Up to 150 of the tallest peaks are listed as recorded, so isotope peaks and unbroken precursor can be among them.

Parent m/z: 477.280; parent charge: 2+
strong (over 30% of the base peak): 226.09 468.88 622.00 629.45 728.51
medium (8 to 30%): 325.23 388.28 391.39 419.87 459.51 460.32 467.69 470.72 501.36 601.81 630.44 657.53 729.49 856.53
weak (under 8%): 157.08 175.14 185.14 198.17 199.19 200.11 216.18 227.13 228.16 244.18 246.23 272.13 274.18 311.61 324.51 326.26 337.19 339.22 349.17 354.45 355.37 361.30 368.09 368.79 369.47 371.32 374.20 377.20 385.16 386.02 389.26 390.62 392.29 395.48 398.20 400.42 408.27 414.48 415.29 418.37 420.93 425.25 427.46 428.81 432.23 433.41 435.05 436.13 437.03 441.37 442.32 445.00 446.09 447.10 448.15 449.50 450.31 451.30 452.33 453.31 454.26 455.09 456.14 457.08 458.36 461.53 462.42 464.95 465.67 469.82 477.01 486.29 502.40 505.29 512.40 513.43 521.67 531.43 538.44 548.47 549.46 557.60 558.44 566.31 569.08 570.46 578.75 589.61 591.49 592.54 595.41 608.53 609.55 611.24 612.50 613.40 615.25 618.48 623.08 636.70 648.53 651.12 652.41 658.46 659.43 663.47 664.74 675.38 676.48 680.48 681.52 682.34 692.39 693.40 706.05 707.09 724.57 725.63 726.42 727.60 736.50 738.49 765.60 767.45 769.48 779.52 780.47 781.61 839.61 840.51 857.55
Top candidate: PQVQLNVR, 99%
Share of listed intensity explained: 38%
Bonds covered: 7 of 7
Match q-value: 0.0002
Order not shown by the fragments: none
Ions assigned: y1+ +R 175.14, y2+ +V 274.18, y3+ +N 388.28, y4+ +L 501.36, y5+ +Q 629.45, y6+ +V 728.51, y7+ +Q 856.53, b2+ +PQ 226.09, b3+ +V 325.23, b4+ +Q 453.31, b5+ +L 566.31, b7+ +NV 779.52, y7-NH3+ 839.61, a2+ 198.17, y3+ 13C 389.26, b4+ 13C 454.26, y4+ 13C 502.40, y5+ 13C 630.44, y6+ 13C 729.49, y7-NH3+ 13C 840.51, y7+ 13C 857.55

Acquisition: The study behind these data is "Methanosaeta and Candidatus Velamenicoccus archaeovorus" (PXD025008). Recorded for this sample: run type: fraction series; organism: Methanosaeta and Candidatus Velamenicoccus archaeovorus (enrichment culture); material: cells; medium: methanogenic medium with limonene as carbon source; extract: 10 000 S pellet (10kS cells); fraction: gel slice 02. Digestion was done with trypsin. For these measurements the instrument was LTQ Orbitrap Velos and fragmentation was done by CID. Fragments were measured at unit resolution, so match them within 0.5 m/z.